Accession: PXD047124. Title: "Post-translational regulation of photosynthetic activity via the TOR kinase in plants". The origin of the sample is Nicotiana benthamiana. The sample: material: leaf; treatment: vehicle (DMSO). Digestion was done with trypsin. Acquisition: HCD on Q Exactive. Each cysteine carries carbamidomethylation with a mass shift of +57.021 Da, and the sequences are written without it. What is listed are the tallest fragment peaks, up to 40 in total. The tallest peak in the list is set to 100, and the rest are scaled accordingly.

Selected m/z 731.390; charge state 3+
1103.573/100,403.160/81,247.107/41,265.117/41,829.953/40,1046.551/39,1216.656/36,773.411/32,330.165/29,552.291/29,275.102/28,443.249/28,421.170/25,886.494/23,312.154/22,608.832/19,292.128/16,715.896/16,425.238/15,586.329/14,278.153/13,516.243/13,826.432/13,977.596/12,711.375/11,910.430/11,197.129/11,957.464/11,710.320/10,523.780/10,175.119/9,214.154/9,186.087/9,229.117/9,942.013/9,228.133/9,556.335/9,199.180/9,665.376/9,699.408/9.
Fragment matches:
m/z 229.117: int. ID
m/z 265.117: a2
m/z 275.102: b2-H2O
m/z 278.153: y2
m/z 292.128: int. YQ
m/z 312.154: int. IDT-H2O
m/z 330.165: int. IDT
m/z 403.160: b3-H2O
m/z 421.170: b3
m/z 443.249: int. IIDT
m/z 516.243: b4-H2O
m/z 523.780: y9 2+
m/z 552.291: y10 2+
m/z 608.832: y11 2+
m/z 665.376: y12 2+
m/z 715.896: y13 2+
m/z 773.411: y14 2+
m/z 829.953: y15 2+
m/z 886.494: y16 2+
m/z 942.013: y17-NH3 2+
m/z 1046.551: y9
m/z 1103.573: y10
m/z 1216.656: y11
Best hit: EYQIIDTLIGPSLKDEVMK
Confidence: high, 99%
Other possibilities: none
Modifications: none
Molecular formula: C98H162N22O32S
Explained intensity: 76%
Bond coverage: 9 of 18
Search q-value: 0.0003